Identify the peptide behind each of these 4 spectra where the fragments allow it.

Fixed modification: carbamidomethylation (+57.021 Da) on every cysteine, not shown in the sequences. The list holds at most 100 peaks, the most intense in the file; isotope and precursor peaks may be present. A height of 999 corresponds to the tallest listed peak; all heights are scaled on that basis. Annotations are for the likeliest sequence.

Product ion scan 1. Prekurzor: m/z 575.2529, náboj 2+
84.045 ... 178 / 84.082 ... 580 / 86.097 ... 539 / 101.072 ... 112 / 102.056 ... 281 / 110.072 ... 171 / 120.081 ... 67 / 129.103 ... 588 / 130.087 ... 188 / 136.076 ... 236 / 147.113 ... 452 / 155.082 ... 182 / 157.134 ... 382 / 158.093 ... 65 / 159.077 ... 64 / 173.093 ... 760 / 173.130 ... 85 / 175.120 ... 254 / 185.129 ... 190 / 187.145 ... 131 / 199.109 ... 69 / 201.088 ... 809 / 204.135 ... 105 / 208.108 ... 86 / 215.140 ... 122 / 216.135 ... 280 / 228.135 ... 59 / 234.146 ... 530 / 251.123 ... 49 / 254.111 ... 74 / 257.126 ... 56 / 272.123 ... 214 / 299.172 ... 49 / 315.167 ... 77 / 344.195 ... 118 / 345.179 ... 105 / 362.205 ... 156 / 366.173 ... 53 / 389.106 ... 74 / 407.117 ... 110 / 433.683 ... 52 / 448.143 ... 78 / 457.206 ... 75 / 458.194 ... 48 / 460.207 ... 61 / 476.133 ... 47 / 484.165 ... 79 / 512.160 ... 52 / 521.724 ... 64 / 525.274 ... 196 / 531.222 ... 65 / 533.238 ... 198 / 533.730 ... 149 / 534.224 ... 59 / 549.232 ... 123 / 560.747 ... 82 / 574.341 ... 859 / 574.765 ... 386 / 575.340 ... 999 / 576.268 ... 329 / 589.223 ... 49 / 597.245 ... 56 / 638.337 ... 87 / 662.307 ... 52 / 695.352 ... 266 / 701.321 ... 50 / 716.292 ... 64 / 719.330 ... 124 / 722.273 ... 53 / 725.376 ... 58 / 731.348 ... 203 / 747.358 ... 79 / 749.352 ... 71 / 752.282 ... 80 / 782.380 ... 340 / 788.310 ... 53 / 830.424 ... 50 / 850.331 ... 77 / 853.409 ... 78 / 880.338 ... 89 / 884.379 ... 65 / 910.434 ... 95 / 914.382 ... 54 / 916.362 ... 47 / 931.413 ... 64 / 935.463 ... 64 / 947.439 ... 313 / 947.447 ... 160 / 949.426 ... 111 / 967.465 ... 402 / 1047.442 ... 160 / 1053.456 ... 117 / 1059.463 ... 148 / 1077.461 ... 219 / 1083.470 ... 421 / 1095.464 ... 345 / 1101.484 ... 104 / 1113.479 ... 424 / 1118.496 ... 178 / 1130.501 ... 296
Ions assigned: y1 at 147.113, y2 at 234.146, y3 at 362.205, y4 at 525.274, y6 at 725.376, y8 at 949.426, b2 at 201.088, b3 at 272.123, b5 at 512.160, b7 at 788.310, b8 at 916.362, y1-H2O at 129.103, y1-NH3 at 130.087, y2-H2O at 216.135, y3-H2O at 344.195, y3-NH3 at 345.179, y8-H2O at 931.413, y9-NH3++ at 531.222, b3-H2O at 254.111, b4-H2O at 407.117, a2 at 173.093, a5 at 484.165, E-H2O immonium at 84.045, K-NH3 immonium at 84.082, L/I immonium at 86.097, Q immonium at 101.072, E immonium at 102.056, Y immonium at 136.076
Possible sequences:
* AEAESLYQSK and an aluminium ion in place of three protons (+23.958 Da), position not fixed by the fragments, probable, 90%
Measured neutral mass: 1148.491 Da

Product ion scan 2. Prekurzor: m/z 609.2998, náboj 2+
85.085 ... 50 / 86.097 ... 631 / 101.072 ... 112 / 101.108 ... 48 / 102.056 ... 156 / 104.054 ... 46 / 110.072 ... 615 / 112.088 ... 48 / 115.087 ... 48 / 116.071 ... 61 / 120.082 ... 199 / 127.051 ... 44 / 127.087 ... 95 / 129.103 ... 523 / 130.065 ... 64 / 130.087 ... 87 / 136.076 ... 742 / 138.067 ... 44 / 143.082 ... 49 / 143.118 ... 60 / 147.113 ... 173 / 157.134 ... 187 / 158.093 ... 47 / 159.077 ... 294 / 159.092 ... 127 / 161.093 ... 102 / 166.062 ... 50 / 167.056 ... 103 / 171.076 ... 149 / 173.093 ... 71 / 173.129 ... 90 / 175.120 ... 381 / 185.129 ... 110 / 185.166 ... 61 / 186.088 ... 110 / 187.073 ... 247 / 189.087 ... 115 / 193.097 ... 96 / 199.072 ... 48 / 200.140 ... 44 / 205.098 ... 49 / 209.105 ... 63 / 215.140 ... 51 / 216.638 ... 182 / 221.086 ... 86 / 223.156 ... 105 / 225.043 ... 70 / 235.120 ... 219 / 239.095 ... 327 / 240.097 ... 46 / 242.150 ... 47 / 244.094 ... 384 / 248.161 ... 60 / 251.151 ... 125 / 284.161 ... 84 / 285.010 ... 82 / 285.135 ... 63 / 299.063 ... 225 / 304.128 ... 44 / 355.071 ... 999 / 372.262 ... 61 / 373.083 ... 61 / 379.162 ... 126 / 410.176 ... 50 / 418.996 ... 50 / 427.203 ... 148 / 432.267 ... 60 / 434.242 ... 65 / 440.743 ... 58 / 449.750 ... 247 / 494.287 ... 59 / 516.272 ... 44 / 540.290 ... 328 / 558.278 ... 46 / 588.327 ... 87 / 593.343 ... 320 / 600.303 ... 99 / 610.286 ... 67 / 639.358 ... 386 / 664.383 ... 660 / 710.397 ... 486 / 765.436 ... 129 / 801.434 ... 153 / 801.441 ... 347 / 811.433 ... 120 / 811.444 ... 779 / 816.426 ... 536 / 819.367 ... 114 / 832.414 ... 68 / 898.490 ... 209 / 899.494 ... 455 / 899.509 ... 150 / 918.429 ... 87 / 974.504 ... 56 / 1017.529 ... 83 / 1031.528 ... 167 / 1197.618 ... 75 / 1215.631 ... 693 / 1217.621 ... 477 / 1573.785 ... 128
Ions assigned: y1 at 175.120, y3 at 427.203, y4 at 540.290, y5 at 639.358, y6 at 710.397, y7 at 811.444, y8 at 974.504, y9 at 1031.528, y9++ at 516.272, b2 at 187.073, b3 at 244.094, y1-NH3 at 158.093, y3-NH3 at 410.176, a2 at 159.077, precursor-H2O++ at 600.303, L/I immonium at 86.097, H immonium at 110.072, R-NH3 immonium at 112.088, Y immonium at 136.076
Possible sequences:
* DAGYTAVIS(fo)HR, probable, 85%
* something unlisted, outside chance, 15%
PTMs: formylation on S9
Matched intensity: 33%
Measured neutral mass: 1216.585 Da

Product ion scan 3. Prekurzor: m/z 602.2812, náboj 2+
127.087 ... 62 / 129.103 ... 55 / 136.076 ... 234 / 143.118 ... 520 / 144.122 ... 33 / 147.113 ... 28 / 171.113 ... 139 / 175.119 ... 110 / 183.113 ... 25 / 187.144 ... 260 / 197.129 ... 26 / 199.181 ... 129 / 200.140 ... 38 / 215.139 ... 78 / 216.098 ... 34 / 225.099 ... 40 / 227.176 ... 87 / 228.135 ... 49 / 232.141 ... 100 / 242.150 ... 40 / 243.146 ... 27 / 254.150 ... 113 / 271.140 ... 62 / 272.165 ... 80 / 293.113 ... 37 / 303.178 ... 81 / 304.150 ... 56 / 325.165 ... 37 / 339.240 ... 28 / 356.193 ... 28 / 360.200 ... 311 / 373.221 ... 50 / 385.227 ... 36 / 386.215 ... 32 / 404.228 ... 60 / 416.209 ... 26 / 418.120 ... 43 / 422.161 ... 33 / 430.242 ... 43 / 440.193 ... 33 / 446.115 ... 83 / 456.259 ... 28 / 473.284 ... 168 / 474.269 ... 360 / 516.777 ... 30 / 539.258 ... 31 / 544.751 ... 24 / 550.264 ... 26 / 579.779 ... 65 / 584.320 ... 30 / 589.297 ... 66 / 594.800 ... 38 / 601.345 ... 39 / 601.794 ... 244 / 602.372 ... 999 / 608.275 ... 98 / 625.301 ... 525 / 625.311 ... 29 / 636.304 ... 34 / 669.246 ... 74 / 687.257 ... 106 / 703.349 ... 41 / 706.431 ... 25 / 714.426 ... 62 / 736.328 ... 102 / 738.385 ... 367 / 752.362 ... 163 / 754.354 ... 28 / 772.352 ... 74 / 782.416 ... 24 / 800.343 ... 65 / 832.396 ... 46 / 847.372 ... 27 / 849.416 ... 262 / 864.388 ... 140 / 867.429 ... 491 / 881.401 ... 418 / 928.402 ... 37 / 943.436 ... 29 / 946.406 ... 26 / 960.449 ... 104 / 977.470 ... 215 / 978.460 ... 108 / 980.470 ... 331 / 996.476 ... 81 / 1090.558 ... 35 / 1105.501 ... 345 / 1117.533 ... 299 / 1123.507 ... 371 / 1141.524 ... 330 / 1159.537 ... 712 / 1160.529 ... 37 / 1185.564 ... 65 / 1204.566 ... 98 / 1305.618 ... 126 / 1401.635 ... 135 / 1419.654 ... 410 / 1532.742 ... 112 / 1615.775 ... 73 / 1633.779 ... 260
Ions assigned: y1 at 175.119, y2 at 232.141, y3 at 303.178, y4 at 404.228, b2 at 293.113, b3 at 446.115, b5 at 687.257, b6 at 800.343, y4-H2O at 386.215, b5-H2O at 669.246, a3 at 418.120, a6 at 772.352, Y immonium at 136.076
Possible sequences:
* YEELQITAGR with an aluminium ion in place of three protons (+23.958 Da) (unlocalised), uncertain, 40%
* something unlisted, uncertain, 60%
Measured neutral mass: 1202.548 Da

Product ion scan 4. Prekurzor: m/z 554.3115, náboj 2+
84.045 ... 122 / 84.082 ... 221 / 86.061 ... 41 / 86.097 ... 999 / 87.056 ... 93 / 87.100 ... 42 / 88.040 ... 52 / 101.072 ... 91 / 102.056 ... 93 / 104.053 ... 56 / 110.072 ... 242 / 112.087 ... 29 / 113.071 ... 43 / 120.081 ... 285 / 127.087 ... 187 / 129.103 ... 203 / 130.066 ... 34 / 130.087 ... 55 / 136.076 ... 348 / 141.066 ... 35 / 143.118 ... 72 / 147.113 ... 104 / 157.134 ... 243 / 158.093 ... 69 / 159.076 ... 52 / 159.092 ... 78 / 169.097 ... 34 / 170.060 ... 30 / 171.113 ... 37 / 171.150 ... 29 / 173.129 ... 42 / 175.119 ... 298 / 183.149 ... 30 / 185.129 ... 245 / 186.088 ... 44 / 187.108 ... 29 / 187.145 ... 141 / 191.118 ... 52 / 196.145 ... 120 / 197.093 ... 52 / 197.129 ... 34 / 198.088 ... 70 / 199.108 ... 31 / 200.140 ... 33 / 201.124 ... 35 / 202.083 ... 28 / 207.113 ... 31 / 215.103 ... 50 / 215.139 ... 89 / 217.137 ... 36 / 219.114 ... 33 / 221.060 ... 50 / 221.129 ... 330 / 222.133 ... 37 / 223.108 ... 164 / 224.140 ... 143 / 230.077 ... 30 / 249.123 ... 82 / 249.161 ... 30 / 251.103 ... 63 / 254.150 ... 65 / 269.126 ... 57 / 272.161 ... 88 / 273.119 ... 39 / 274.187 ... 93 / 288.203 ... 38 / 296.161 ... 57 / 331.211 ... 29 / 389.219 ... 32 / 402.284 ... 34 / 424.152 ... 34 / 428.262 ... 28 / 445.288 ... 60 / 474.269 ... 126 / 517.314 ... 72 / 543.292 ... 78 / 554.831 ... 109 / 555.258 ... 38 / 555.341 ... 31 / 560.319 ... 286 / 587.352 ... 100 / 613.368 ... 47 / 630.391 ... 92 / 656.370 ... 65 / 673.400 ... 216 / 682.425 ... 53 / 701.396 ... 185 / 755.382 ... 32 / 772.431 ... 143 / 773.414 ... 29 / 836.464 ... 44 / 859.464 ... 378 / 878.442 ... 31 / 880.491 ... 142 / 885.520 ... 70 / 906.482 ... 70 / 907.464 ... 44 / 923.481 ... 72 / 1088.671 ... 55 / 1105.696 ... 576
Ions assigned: y1 at 175.119, y2 at 274.187, y3 at 445.288, y4 at 560.319, y5 at 673.400, y6 at 836.464, b2 at 185.129, b3 at 272.161, y1-NH3 at 158.093, y3-NH3 at 428.262, y4-NH3 at 543.292, y5-NH3 at 656.370, b3-H2O at 254.150, a2 at 157.134, L/I immonium at 86.097, D immonium at 88.040, R-NH3 immonium at 112.087, Y immonium at 136.076, L/I immonium isotope at 87.100
Possible sequences:
* LASYLDK(carb)VR, probable, 90%
PTMs: carbamylation on K7
Matched intensity: 32%
Measured neutral mass: 1106.608 Da

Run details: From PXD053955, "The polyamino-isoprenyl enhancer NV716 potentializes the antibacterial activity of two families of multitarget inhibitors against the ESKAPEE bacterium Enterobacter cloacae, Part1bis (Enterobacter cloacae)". Source organism: Enterobacter cloacae. Cleavage enzyme: trypsin. Measured on Q Exactive Plus. Peaks come from MaxQuant's processed lists, in which most multiply charged fragments are given as 1+.